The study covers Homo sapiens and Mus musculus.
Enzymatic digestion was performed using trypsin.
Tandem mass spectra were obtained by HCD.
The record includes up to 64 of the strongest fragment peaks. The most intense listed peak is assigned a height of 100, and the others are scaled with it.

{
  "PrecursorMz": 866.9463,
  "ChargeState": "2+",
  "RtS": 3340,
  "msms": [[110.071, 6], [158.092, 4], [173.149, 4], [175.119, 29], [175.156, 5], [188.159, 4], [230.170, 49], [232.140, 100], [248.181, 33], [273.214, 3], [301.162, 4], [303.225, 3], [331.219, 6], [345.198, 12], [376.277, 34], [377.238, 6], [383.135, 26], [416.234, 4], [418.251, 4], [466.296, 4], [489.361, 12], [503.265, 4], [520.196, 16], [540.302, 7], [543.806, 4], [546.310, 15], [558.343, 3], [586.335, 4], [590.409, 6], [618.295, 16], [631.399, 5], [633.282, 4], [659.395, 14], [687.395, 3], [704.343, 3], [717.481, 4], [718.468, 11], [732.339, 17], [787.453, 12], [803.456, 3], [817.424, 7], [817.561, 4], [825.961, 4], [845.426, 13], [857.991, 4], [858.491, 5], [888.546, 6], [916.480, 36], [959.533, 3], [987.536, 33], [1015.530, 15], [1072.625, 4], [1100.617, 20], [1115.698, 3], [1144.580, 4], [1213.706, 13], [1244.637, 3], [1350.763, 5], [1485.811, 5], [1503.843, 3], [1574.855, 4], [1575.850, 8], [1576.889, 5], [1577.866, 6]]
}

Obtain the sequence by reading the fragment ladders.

Neutral mass 1731.878 Da (precursor m/z 866.9463, 2+).

Reading the y ions from the C-terminus, with water plus a proton (19.018) as the start:
y1 175.119: +156.101 = R
y2 232.140: +57.021 = G
y3 383.135: +150.995 = C(+47.98)
y4 520.196: +137.061 = H
y5 633.282: +113.086 = L/I
The last y ion falls 1099.60 short of MH+, which corresponds to a gap, left open

The b ions, taken from the N-terminus, build up from a proton (1.007):
b1 331.219: +330.212 = T with the terminal +229.16
b2 418.251: +87.032 = S
b3 546.310: +128.059 = Q
b4 659.395: +113.085 = L/I
b5 787.453: +128.058 = Q
b7 987.536: +200.083 = a gap consistent with A + E
b8 1100.617: +113.081 = L/I
b9 1213.706: +113.089 = L/I
b10 1350.763: +137.057 = H
From the end of the b ladder to the whole peptide (MH+, less water): 364.11 = a gap, left open

These steps get as far as [+229.1629]-TSQLQ[200.083 Da]LLHC[+47.9847]GR, leaving the gaps open. L = Leu or Ile.

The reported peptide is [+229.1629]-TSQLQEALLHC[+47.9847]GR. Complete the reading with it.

Gap 200.083 -> EA (200.080)
The whole peptide comes to 1731.878 Da, against 1731.878 measured.

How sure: good, 90%
What each peak is: 232.140 y2 | 230.170 intact tag | 987.536 b7 | 175.119 y1 | 383.135 y3 | 1100.617 b8 | 520.196 y4 | 546.310 b3 | 659.395 b4 | 1213.706 b9 | 787.453 b5 | 110.071 imm(H) | 331.219 b1 | 1350.763 b10 | 631.399 a4 | 158.092 y1-NH3 | 633.282 y5 | 418.251 b2 | 1072.625 a8 | 303.225 a1 | 959.533 a7